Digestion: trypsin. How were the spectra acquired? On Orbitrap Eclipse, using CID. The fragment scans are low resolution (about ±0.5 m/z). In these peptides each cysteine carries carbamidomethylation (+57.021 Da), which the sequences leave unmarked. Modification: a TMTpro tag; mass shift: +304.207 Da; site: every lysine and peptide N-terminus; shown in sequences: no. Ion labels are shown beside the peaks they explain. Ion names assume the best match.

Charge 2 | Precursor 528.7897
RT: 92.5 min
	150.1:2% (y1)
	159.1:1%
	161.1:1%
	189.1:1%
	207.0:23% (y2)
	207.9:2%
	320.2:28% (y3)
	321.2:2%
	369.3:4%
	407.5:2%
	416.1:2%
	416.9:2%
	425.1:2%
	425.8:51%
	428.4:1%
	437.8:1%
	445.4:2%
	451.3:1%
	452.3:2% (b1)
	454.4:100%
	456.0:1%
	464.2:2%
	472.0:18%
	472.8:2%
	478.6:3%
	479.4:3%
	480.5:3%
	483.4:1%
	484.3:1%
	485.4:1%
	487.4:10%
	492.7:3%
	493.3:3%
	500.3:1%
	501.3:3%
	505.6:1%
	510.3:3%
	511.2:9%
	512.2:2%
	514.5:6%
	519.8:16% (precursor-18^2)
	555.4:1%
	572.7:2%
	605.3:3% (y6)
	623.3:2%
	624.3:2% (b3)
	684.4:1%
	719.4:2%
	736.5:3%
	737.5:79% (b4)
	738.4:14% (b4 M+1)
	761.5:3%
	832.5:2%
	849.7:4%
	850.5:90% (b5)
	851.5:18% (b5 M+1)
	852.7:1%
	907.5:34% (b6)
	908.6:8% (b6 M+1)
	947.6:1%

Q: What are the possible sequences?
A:
* FDGILGM, very high

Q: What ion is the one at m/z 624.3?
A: mz=624.3; ion=b3; description=the first 3 residues (FDG), charge 1+

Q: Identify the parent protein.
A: Cathepsin D (CTSD, P07339), residues 195 to 201.

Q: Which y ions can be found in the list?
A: y1, y2, y3 and y6.

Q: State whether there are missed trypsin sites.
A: None were missed.